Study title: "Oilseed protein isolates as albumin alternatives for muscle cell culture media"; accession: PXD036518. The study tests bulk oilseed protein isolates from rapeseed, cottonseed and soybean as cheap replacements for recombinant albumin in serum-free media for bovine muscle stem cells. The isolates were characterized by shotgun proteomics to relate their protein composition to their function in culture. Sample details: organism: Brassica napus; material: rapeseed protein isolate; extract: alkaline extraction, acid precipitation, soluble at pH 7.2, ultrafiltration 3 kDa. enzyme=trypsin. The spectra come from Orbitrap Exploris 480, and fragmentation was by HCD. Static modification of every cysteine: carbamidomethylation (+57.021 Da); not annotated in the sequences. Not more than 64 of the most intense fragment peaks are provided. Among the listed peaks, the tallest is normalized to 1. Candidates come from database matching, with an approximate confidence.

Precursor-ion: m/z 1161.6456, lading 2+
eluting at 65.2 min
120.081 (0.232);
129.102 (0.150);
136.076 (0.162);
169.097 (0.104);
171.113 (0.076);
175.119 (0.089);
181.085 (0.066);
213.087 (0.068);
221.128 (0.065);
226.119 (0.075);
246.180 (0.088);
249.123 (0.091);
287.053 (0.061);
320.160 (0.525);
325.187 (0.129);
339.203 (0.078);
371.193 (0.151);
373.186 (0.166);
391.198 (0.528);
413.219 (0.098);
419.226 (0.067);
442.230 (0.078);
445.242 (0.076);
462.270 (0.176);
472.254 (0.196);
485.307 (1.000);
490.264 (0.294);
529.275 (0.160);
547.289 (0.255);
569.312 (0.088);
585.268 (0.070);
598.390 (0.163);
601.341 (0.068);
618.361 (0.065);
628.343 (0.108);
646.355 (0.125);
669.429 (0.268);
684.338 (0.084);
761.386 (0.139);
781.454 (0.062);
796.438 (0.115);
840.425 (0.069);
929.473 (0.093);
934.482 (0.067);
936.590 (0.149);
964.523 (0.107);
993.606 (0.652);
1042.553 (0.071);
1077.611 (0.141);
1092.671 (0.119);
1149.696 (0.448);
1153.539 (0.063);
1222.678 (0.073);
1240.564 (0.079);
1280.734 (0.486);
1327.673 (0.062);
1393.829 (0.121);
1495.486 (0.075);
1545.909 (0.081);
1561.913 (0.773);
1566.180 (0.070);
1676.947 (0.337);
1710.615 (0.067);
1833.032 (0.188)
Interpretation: TFAAVGVDPAIMGVGPAVAIPAAVK (confidence 99%)
PTMs: none | Chemical formula: C107H176N26O29S | Monoisotopic mass: 2321.2817 Da | Matched intensity: 84% | Bond coverage: 17 of 24 | Stretches of unproven order: T1-F2, P9-A10, P16-V18, P21-A23, V24-K25
Labelled peaks:
| m/z | ion |
|---|---|
| 485.307 | y(5) |
| 1561.913 | y(17) |
| 993.606 | y(11) |
| 391.198 | b(4) |
| 320.160 | b(3) |
| 1280.734 | y(14) |
| 1149.696 | y(13) |
| 1676.947 | y(18) |
| 490.264 | b(5) |
| 669.429 | y(7) |
| 547.289 | b(6) |
| 120.081 | F immonium |
| 472.254 | b(5)-H2O |
| 1833.032 | y(20) |
| 462.270 | a(5) |
| 373.186 | b(4)-H2O |
| 598.390 | y(6) |
| 529.275 | b(6)-H2O |
| 371.193 | internal VGVD |
| 129.102 | y(1)-H2O |
| 936.590 | y(10) |
| 761.386 | b(8) |
| 325.187 | internal VGPA |
| 646.355 | b(7) |
| 1393.829 | y(15) |
| 1092.671 | y(12) |
| 628.343 | b(7)-H2O |
| 169.097 | internal PA |
| 413.219 | internal PAIM |
| 929.473 | b(10) |
| 249.123 | b(2) |
| 569.312 | internal PAIMGV |
| 246.180 | y(2) |
| 339.203 | internal PAVA |
| 171.113 | internal AV |
| 226.119 | internal GPA |
| 1042.553 | b(11) |
| 840.425 | b(9)-H2O |
| 213.087 | internal DP |
| 221.128 | a(2) |
| 618.361 | a(7) |
| 781.454 | y(17)^2 |